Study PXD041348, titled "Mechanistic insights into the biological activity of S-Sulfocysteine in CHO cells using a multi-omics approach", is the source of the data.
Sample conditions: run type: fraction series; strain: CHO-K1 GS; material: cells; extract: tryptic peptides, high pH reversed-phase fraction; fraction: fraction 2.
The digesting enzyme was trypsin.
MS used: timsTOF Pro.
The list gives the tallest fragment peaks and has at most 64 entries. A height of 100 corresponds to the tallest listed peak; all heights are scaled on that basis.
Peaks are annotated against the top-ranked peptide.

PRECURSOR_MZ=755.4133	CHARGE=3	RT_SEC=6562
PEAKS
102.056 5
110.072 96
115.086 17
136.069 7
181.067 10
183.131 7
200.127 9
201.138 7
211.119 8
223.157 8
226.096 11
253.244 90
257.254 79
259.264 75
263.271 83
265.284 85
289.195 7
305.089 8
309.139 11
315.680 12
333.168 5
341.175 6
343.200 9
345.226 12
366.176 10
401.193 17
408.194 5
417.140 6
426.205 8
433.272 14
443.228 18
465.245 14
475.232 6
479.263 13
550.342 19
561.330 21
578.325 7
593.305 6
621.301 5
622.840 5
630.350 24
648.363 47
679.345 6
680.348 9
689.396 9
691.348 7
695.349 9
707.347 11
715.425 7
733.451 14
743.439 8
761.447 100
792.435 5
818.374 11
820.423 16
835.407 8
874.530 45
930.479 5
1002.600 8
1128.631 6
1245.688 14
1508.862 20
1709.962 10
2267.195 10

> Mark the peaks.
102.056: imm. E; 110.072: imm. H; 366.176: internal EVH; 433.272: b1; 443.228: y4; 465.245: internal VEVH; 479.263: internal EVHI; 561.330: b2; 630.350: b3-H2O; 648.363: b3; 733.451: a4; 743.439: b4-H2O; 761.447: b4; 792.435: y7; 874.530: b5

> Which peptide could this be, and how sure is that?
#1 (tmtpro)-QQSLIQNQVEVHIPQQA | 0.99